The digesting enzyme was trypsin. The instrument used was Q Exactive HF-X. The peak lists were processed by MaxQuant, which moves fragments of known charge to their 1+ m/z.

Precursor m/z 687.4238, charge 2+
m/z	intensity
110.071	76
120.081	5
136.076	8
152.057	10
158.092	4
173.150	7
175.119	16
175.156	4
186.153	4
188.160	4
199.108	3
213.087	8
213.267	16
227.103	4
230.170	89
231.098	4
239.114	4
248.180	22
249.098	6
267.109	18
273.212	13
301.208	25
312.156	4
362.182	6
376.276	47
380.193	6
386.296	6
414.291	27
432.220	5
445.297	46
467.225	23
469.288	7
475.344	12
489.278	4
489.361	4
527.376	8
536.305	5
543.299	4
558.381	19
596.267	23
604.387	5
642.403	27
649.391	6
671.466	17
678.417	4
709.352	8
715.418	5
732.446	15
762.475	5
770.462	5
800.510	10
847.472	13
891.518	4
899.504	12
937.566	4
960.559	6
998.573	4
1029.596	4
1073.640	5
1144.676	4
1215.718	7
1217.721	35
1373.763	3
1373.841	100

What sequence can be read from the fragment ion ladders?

The uncharged mass of the precursor at m/z 687.4238 (2+) is 1372.833 Da.

y series | from C-terminus | start H2O + H+ (19.018):
y1 376.276: +357.258 = K(+229.16)
y2 475.344: +99.068 = V
y3 604.387: +129.043 = E
y4 732.446: +128.059 = Q
y5 847.472: +115.026 = D
y6 960.559: +113.087 = L/I
y7 1073.640: +113.081 = L/I
From: last y ion; to: whole peptide (MH+); difference: 300.20 = A with the terminal +229.16

Series: b; read from: N-terminus; start: a proton (1.007):
b1 301.208: +300.201 = A with the terminal +229.16
b2 414.291: +113.083 = L/I
b3 527.376: +113.085 = L/I
b4 642.403: +115.027 = D
b5 770.462: +128.059 = Q
b6 899.504: +129.042 = E
b7 998.573: +99.069 = V
Difference between MH+ less water and the last b ion: 357.26 = K(+229.16)

The peptide (tmt)-ALIDQEVK(tmt) is the match, with a theoretical mass of 1372.833 Da. Telling L from I takes more than these masses.

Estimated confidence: near certain, 99%
Ion assignments: 376.28 y1+, 475.34 y2+, 604.39 y3+, 732.45 y4+, 847.47 y5+, 960.56 y6+, 1073.64 y7+, 301.21 b1+, 414.29 b2+, 527.38 b3+, 642.40 b4+, 770.46 b5+, 899.50 b6+, 998.57 b7+, 715.42 y4-NH3+, 273.21 a1+, 386.30 a2+, 678.42 p-H2O++, 1373.84 p+, 230.17 cleaved tag